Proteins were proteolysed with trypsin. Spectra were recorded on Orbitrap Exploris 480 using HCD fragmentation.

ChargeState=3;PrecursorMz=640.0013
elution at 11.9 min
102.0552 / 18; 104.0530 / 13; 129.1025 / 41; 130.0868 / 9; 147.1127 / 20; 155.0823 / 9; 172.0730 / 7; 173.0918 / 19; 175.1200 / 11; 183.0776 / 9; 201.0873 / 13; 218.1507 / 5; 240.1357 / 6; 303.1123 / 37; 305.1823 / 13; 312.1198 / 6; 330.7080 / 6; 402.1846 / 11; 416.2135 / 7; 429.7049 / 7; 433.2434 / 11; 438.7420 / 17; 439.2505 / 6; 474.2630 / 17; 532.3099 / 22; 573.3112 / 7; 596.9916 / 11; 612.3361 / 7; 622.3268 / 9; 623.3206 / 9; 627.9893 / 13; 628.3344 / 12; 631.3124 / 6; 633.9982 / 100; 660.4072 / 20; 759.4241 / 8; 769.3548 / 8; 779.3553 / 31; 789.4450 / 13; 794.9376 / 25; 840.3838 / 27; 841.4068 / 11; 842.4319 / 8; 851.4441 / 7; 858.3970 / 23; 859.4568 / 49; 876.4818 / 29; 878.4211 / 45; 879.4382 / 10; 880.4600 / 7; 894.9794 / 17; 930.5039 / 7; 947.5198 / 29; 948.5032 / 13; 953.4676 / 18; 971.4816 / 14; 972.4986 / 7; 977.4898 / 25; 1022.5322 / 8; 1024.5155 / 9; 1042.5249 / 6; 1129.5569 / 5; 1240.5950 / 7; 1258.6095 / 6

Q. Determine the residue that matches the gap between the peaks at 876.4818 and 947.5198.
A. Taking the difference yields 71.0380, in agreement with alanine (A), residue mass 71.0371.

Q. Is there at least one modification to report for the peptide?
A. None.

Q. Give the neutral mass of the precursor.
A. Subtract 1.00728 from the m/z and multiply the result by 3: 1916.982 Da.

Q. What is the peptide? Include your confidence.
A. EAEAERTAIASEKVQSAK (very high)

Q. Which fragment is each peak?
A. 102.0552 = a1; 129.1025 = y1-H2O; 130.0868 = y1-NH3; 147.1127 = y1; 173.0918 = a2; 183.0776 = b2-H2O; 201.0873 = b2; 218.1507 = y2; 305.1823 = y3; 312.1198 = b3-H2O; 330.7080 = y6^2; 416.2135 = y4-NH3; 429.7049 = b8^2; 433.2434 = y4; 438.7420 = y8^2; 474.2630 = y9^2; 532.3099 = y5; 573.3112 = y16^3; 596.9916 = y17^3; 633.9982 = precursor-H2O^3; 660.4072 = y6; 759.4241 = y14^2; 769.3548 = b7-H2O; 789.4450 = y7; 794.9376 = y15^2; 840.3838 = b8-H2O; 858.3970 = b8; 859.4568 = y16^2; 876.4818 = y8; 894.9794 = y17^2; 930.5039 = y9-NH3; 947.5198 = y9; 953.4676 = b9-H2O; 971.4816 = b9; 1024.5155 = b10-H2O; 1042.5249 = b10; 1129.5569 = b11; 1240.5950 = b12-H2O; 1258.6095 = b12
Apparently also in the isolation window: NGMVVSDNSAASK [z=2] - 172.0730 = b2; 303.1123 = b3; 402.1846 = b4; 779.3553 = y8; 878.4211 = y9; 977.4898 = y10